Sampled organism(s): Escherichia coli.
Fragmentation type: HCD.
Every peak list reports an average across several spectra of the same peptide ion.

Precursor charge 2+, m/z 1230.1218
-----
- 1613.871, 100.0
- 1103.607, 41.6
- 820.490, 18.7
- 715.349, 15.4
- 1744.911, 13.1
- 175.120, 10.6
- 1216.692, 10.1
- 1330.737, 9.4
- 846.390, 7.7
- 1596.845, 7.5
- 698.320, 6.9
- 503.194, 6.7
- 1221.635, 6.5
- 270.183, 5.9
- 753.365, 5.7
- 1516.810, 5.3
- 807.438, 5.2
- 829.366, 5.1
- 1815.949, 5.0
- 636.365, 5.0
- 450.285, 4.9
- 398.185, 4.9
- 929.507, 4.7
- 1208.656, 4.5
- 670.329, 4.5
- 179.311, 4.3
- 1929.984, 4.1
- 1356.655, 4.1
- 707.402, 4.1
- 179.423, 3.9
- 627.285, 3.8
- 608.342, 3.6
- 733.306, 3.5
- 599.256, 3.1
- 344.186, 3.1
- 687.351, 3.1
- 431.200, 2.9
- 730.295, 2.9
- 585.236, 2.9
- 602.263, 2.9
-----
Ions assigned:
y1 +R 175.120
y3 +FK 450.285
y4 +W 636.365
y5 +A 707.402
y6 +L 820.490
y9 +PAD 1103.607
y10 +L 1216.692
y11 +N 1330.737
y12 +W 1516.810
y13 +P 1613.871
y13(2+) 807.438
y14 +M 1744.911
y15 +A 1815.949
y16 +N 1929.984
b3 +VIG 270.183
b7 715.349
b8 +M 846.390
b12 1356.655
y13-NH3 1596.845
b6-NH3 627.285
b7-NH3 698.320
b8-NH3 829.366
a7 687.351
int(PWN) 398.185
int(IGME) 431.200
Plausible peptides:
#1 VIGMENAMPWNLPADLAWFKR, probability 0.99
Modified residues: none; Molecular formula: C114H171N29O28S2; Monoisotopic mass: 2458.2290 Da; Share of listed intensity explained: 83%; Cleavages seen: 14 of 20; Organism: Escherichia coli; Order not fixed by the main ion series: V1-G3, M4-E5, P13-D15, F19-K20